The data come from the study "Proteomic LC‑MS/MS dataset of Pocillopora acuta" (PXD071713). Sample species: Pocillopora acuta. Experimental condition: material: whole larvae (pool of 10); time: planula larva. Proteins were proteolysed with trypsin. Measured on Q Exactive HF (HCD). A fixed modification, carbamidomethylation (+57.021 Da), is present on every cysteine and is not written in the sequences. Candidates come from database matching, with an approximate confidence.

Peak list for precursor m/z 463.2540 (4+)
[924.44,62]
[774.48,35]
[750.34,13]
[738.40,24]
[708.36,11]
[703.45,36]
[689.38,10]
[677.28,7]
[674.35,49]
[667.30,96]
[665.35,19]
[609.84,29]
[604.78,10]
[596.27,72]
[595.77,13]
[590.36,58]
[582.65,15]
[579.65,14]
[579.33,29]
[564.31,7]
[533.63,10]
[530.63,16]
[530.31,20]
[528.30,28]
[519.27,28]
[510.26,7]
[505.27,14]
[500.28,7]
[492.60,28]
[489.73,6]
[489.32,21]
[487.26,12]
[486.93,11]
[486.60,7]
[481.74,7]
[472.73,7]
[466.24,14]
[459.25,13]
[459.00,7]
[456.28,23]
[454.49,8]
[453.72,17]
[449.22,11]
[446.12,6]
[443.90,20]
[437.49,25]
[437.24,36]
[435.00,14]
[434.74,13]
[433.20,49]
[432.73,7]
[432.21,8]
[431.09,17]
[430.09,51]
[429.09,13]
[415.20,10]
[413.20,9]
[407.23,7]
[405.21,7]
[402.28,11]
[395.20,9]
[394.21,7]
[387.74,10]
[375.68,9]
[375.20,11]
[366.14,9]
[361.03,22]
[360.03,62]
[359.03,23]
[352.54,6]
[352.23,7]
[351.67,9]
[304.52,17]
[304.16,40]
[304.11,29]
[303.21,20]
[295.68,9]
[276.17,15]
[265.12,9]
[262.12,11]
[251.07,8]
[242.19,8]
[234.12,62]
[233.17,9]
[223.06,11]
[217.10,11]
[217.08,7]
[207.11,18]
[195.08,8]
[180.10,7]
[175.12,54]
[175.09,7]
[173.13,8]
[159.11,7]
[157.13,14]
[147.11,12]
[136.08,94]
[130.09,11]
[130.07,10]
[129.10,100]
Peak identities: Y immonium (136.08), y(1) (175.12), a(2) (234.12), b(2) (262.12), y(5)^2+ (295.68), y(2) (303.21), y(8)^3+ (304.52), y(6)^2+ (352.23), y(10)^3+ (352.54), b(3) (375.20), y(7)^2+ (387.74), y(3) (402.28), y(15)^4+ (434.74), y(15)^4+ M+1 (435.00), y(8)^2+ (456.28), prec-NH3^4+ (459.00), prec-NH3^4+ M+1 (459.25), y(4) (489.32), y(13)^3+ (492.60), y(10)^2+ (528.30), y(15)^3+ (579.33), y(5) (590.36), y(11)^2+ (609.84), y(12)-H2O^2+ (665.35), y(12)^2+ (674.35), y(6) (703.45), y(13)^2+ (738.40), y(7) (774.48)
Peptide candidates:
  NFLKEYGSHAITSVKR 99%
Mods: none
Theoretical neutral mass: 1848.9846 Da
Intensity explained: 36%
Bonds covered: 14 of 15
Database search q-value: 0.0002
Observed mass: 1848.987 Da
Stretches of unproven order: G7-S8
Likely co-fragmented peptide: KHEAIETDIM(+15.99)AYEER, charge 4, m/z 463.47; its peaks: y(2) (304.16), b(3) (395.20), y(3) (433.20), b(4) (466.24), y(4) (596.27), y(5) (667.30), b(6) (708.36), b(8) (924.44)